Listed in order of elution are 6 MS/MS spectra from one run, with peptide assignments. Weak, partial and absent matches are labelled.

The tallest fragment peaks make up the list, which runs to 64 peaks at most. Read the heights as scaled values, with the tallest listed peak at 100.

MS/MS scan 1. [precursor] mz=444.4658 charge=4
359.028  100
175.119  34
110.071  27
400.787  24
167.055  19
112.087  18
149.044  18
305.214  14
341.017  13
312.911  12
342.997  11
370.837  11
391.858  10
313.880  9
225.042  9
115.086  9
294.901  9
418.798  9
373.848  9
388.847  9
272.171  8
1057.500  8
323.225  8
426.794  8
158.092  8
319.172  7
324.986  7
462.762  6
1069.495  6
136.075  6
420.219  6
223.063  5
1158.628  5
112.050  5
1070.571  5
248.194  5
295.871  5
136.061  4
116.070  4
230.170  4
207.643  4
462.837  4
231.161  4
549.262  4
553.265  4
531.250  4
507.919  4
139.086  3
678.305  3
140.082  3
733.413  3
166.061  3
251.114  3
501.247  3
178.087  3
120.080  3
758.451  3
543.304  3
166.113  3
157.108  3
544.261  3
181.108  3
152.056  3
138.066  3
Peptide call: [TMTpro]-ERPSS[Phospho]REETSGR (55%); [TMTpro]-ERPS[Phospho]SREETSGR (35%)
The peaks do not settle the modification site.
Species: Mus musculus
Peaks accounted for, taking the likeliest candidate:
m/z 175.12: y1
m/z 112.09: R-NH3 immonium
m/z 305.21: whole tag
m/z 158.09: y1-NH3
m/z 319.17: y3
m/z 420.22: y4
m/z 549.26: y5
m/z 531.25: y5-H2O
m/z 678.31: y6
m/z 157.11: y1-H2O
m/z 544.26: y10-H3PO4^2+

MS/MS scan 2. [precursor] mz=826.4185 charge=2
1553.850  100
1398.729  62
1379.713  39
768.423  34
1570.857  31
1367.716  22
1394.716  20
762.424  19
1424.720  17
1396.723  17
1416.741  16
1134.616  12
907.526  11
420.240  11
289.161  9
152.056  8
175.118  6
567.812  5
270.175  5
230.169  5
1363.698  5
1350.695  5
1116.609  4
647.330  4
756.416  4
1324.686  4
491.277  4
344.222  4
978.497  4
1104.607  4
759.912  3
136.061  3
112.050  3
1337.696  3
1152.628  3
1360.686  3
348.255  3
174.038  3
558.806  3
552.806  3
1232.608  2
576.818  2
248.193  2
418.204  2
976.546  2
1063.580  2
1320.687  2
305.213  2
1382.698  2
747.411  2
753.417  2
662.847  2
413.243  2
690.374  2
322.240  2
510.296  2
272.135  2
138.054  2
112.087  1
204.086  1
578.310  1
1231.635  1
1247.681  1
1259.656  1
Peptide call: [TMTpro]-DASS[Phospho]GK[TMTpro]ENR (90%)
Mods: a TMTpro tag on the N-terminus, phosphorylation on S4 and a TMTpro tag on K6
Bonds covered: 7 of 8
Peaks accounted for:
m/z 1134.62: y8-H3PO4
m/z 907.53: y5
m/z 420.24: b1
m/z 289.16: y2
m/z 175.12: y1
m/z 567.81: y8-H3PO4^2+
m/z 647.33: b4-H3PO4
m/z 491.28: b2
m/z 418.20: y3
m/z 976.55: y6-H3PO4
m/z 1063.58: y7-H3PO4
m/z 305.21: whole tag
m/z 690.37: b8-H3PO4^2+
m/z 272.14: y2-NH3
m/z 112.09: R-NH3 immonium
m/z 578.31: b3

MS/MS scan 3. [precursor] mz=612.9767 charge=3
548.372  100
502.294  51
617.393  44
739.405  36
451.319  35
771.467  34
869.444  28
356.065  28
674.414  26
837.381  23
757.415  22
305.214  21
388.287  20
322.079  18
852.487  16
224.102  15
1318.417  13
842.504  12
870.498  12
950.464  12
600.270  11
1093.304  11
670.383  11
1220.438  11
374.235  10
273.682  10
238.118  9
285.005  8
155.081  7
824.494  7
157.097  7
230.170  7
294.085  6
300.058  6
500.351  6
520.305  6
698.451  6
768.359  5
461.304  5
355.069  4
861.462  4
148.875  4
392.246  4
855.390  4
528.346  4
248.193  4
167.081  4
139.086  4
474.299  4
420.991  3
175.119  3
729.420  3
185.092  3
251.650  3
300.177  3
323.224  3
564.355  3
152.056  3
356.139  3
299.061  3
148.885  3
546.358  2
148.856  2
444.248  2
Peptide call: [TMTpro]-S[Phospho]QPASIPGS[Phospho]PK[TMTpro] (99%)
Mods: a TMTpro tag on the N-terminus, phosphorylation on S1, phosphorylation on S9 and a TMTpro tag on K11
Bonds covered: 6 of 10
Species: Mus musculus
Peaks accounted for:
m/z 548.37: y2
m/z 502.29: b2-H3PO4
m/z 617.39: y3-H3PO4
m/z 451.32: y1
m/z 771.47: y5-H3PO4
m/z 869.44: y5
m/z 674.41: y4-H3PO4
m/z 837.38: b5-H2O
m/z 757.42: b5-H3PO4
m/z 305.21: whole tag
m/z 322.08: int(PGS[Phospho])
m/z 870.50: b6-H3PO4
m/z 950.46: b6-H2O
m/z 600.27: b2
m/z 670.38: b4-H3PO4
m/z 155.08: int(PG)
m/z 768.36: b4
m/z 855.39: b5

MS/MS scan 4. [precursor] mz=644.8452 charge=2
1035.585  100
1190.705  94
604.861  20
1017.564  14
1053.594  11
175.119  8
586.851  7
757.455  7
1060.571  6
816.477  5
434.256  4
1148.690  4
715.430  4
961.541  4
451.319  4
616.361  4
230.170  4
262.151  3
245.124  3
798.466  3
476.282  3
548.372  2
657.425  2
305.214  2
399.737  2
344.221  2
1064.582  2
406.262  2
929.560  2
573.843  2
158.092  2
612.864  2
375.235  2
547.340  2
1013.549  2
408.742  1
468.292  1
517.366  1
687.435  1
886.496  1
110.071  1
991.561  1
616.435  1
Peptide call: [TMTpro]-ELS[Phospho]VTISR (90%)
Mods: a TMTpro tag on the N-terminus and phosphorylation on S3
Bonds covered: 6 of 7
Species: Mus musculus
Peaks accounted for:
m/z 175.12: y1
m/z 757.46: y7-H3PO4
m/z 816.48: b5-H3PO4
m/z 434.26: b1
m/z 715.43: b4-H3PO4
m/z 616.36: b3-H3PO4
m/z 262.15: y2
m/z 245.12: y2-NH3
m/z 476.28: y4
m/z 305.21: whole tag
m/z 406.26: a1
m/z 929.56: b6-H3PO4
m/z 158.09: y1-NH3
m/z 375.24: y3
m/z 547.34: b2

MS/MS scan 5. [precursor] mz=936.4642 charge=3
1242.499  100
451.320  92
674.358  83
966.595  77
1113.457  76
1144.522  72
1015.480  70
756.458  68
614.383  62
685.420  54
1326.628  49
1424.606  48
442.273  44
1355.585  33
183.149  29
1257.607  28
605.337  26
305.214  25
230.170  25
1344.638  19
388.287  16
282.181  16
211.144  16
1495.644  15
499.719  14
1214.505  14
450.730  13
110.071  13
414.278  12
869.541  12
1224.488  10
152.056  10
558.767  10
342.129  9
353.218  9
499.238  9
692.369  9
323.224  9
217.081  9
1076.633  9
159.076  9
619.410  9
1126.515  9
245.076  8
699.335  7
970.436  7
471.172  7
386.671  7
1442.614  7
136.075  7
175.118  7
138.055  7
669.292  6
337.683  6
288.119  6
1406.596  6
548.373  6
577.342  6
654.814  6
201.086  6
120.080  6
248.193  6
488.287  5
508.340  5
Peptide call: [TMTpro]-HYS[Phospho]PEDELSAEAQPIAAYK[TMTpro] (99%)
Mods: a TMTpro tag on the N-terminus, phosphorylation on S3 and a TMTpro tag on K19
Bonds covered: 14 of 18
Peaks accounted for:
m/z 1242.50: b7
m/z 451.32: y1
m/z 674.36: b3-H3PO4
m/z 966.60: y6
m/z 1113.46: b6
m/z 1144.52: b7-H3PO4
m/z 1015.48: b6-H3PO4
m/z 756.46: y4
m/z 614.38: y2
m/z 685.42: y3
m/z 1424.61: b9-H2O
m/z 442.27: b1
m/z 1355.59: b8
m/z 183.15: int(PI-CO)
m/z 1257.61: b8-H3PO4
m/z 605.34: b2
m/z 305.21: whole tag
m/z 1344.64: b9-H3PO4
m/z 282.18: int(PIA)
m/z 211.14: int(PI)
m/z 1495.64: b10-H2O
m/z 499.72: b5^2+
m/z 1214.51: a7
m/z 450.73: b5-H3PO4^2+
m/z 110.07: H immonium
m/z 414.28: a1
m/z 869.54: y5
m/z 1224.49: b7-H2O
m/z 342.13: int(PED)
m/z 353.22: int(PIAA)
m/z 217.08: int(ED-CO)
m/z 159.08: int(SA)
m/z 245.08: int(ED)
m/z 471.17: int(PEDE)
m/z 386.67: b3^2+
m/z 1442.61: b9
m/z 136.08: Y immonium
m/z 669.29: b8-H2O^2+
m/z 337.68: b3-H3PO4^2+
m/z 288.12: int(SAE)
m/z 577.34: a2
m/z 201.09: int(AE)

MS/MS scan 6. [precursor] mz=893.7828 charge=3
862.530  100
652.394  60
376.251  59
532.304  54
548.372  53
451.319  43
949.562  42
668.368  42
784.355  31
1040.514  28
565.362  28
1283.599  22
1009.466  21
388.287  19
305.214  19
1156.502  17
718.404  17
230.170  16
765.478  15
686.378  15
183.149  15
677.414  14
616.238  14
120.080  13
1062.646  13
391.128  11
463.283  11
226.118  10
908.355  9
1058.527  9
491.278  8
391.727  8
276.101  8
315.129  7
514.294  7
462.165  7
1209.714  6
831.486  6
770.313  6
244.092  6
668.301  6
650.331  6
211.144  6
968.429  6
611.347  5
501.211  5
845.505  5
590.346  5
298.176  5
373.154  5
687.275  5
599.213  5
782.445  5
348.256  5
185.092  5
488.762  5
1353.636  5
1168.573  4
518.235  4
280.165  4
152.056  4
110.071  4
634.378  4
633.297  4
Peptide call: [TMTpro]-ASS[Phospho]PGPQM[Oxidation]QDAFLSPLSNK[TMTpro] (98%)
Mods: a TMTpro tag on the N-terminus, phosphorylation on S3, oxidation on M8 and a TMTpro tag on K19
Bonds covered: 13 of 18
Species: Mus musculus
Peaks accounted for:
m/z 862.53: y5
m/z 652.39: y3
m/z 376.25: b1
m/z 532.30: b3-H3PO4
m/z 451.32: y1
m/z 949.56: y6
m/z 784.36: b5
m/z 565.36: y2
m/z 1009.47: b7
m/z 305.21: whole tag
m/z 1156.50: b8
m/z 765.48: y4
m/z 686.38: b5-H3PO4
m/z 183.15: int(PL-CO)
m/z 616.24: int(PQM[Oxidation]QD)
m/z 120.08: F immonium
m/z 1062.65: y7
m/z 391.13: int(M[Oxidation]QD)
m/z 463.28: b2
m/z 226.12: int(PQ)
m/z 1058.53: b8-H3PO4
m/z 276.10: int(QM[Oxidation])
m/z 315.13: int(QDA)
m/z 462.17: int(M[Oxidation]QDA)
m/z 1209.71: y8
m/z 244.09: int(QD)
m/z 211.14: int(PL)
m/z 501.21: int(PQM[Oxidation]Q)
m/z 845.51: y5-NH3
m/z 298.18: int(LSP)
m/z 373.15: int(PQM[Oxidation])
m/z 687.28: int(PQM[Oxidation]QDA)
m/z 348.26: a1
m/z 185.09: int(SP)
m/z 280.17: int(LSP-H2O)
m/z 634.38: y3-H2O

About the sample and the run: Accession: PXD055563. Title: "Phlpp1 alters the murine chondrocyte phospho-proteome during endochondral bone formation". The sample comes from Mus musculus. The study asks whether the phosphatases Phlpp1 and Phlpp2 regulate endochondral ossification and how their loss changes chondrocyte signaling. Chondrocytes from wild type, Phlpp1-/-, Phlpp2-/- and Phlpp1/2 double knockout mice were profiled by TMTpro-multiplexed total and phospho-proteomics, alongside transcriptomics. Sample details: material: chondrocytes; extract: phosphopeptide enriched (Fe-NTA); fraction: 03. Proteolysis was carried out with trypsin. Analysis was carried out on Orbitrap Fusion Lumos.